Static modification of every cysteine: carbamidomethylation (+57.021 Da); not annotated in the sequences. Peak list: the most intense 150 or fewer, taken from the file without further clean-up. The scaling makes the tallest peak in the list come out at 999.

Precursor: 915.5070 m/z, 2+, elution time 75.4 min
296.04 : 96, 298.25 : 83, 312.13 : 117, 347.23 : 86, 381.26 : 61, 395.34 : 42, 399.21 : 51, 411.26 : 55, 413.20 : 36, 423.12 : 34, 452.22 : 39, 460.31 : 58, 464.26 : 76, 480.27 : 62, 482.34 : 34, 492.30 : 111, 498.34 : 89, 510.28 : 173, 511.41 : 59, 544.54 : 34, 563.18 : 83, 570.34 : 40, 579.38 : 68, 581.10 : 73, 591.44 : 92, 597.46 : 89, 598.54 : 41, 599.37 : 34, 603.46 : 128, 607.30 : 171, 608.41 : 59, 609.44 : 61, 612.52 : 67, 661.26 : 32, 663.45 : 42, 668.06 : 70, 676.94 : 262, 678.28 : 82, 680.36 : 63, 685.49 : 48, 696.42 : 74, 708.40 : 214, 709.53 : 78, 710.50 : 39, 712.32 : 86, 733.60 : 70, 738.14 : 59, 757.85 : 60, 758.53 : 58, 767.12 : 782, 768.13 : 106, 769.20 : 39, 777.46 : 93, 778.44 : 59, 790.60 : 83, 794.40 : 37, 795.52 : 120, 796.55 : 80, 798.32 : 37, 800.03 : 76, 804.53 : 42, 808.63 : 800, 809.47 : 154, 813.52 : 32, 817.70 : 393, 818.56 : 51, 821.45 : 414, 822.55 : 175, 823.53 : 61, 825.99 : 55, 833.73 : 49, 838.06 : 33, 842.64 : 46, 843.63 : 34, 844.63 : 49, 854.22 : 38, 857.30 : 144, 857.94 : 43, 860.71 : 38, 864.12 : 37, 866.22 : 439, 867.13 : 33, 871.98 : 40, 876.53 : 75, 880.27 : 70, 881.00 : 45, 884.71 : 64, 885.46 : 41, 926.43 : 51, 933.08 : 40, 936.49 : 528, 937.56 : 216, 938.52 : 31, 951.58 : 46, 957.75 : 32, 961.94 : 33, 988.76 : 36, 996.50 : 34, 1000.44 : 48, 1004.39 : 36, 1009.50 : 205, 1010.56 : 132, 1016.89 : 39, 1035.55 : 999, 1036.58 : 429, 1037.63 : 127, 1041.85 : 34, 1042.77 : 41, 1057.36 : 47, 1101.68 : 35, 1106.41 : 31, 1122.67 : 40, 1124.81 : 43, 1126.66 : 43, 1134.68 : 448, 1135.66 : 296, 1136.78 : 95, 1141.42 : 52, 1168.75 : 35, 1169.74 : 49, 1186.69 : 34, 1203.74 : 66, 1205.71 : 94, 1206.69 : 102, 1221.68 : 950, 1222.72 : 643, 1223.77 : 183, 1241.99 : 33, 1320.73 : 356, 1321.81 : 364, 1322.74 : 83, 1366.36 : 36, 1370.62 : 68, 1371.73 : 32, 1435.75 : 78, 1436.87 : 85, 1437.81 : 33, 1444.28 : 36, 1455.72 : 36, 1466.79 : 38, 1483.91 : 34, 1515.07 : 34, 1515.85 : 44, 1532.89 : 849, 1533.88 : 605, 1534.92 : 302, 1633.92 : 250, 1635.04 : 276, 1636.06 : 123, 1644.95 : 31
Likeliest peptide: VPTPDVSVVDLTFLAEK (confidence 0.99)
Mods: none
Matched intensity: 68%
Bond coverage: 14 of 16
Protein match: Glyceraldehyde-3-phosphate dehydrogenase (gapC, Q43311)
Measured neutral mass: 1828.999 Da
Residues whose order the peaks leave open: A15-K17
Peaks accounted for:
298.25  b3
347.23  y3
395.34  b4
460.31  y4
482.34  a5
492.30  b5-H2O
510.28  b5
511.41  b5+i
591.44  b6-H2O
607.30  y5
608.41  y5+i
609.44  b6
678.28  b7-H2O
696.42  b7
708.40  y6
709.53  y6+i
767.12  y14^2
777.46  b8-H2O
778.44  b8-H2O+i
795.52  b8
796.55  b8+i
808.63  y15-H2O^2
817.70  y15^2
821.45  y7
822.55  y7+i
866.22  y16^2
876.53  b9-H2O
936.49  y8
937.56  y8+i
1009.50  b10
1010.56  b10+i
1035.55  y9
1036.58  y9+i
1122.67  b11
1134.68  y10
1135.66  y10+i
1203.74  y11-H2O
1205.71  b12-H2O
1221.68  y11
1222.72  y11+i
1320.73  y12
1321.81  y12+i
1435.75  y13
1436.87  y13+i
1483.91  b14
1515.85  y14-NH3
1532.89  y14
1533.88  y14+i
1633.92  y15
1635.04  y15+i

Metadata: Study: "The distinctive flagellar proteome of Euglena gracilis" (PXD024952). Sampled organism(s): Euglena gracilis. Conditions of this sample: strain: Z1; medium: Hutner's medium; material: flagellar fraction. The peptides come from proteins digested with trypsin. Precursors were fragmented using CID; instrument: LTQ Orbitrap Velos. Fragments were measured at unit resolution, so match them within 0.5 m/z.